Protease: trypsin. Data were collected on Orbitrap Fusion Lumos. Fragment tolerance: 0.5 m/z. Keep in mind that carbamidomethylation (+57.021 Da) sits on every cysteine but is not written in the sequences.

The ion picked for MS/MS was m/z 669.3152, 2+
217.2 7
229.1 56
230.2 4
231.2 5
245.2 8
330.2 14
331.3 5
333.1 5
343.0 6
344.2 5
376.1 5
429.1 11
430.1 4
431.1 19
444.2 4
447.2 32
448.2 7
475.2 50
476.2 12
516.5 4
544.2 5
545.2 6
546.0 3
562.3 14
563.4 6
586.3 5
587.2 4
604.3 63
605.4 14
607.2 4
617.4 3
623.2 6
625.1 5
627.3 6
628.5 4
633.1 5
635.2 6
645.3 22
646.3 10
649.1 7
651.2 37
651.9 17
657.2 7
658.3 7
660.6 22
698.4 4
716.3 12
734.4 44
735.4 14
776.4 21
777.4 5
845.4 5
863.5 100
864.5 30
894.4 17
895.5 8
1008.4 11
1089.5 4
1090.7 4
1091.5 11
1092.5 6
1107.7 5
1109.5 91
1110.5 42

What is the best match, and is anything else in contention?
{"VMPFSTACNTPL": 0.99}

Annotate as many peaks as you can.
* 229.1 = y2
* 231.2 = b2
* 330.2 = y3
* 444.2 = y4
* 447.2 = a4
* 475.2 = b4
* 476.2 = b4 13C
* 562.3 = b5
* 563.4 = b5 13C
* 586.3 = y5-H2O
* 604.3 = y5
* 605.4 = y5 13C
* 645.3 = b6-H2O
* 646.3 = b6-H2O 13C
* 660.6 = p-H2O++
* 716.3 = b7-H2O
* 734.4 = b7
* 735.4 = b7 13C
* 776.4 = y7
* 777.4 = y7 13C
* 845.4 = y8-H2O
* 863.5 = y8
* 864.5 = y8 13C
* 894.4 = b8
* 895.5 = b8 13C
* 1008.4 = b9
* 1089.5 = y10-H2O
* 1091.5 = b10-H2O
* 1109.5 = b10
* 1110.5 = b10 13C

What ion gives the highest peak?
m/z: 863.5 | Ion: y8 | Description: the last 8 residues (STACNTPL), charge 1+

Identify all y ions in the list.
y2, y3, y4, y5, y7 and y8.

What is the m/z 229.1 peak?
m/z 229.1: y2, the last 2 residues (PL), charge 1+.

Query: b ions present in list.
b2, b4, b5, b7, b8, b9 and b10.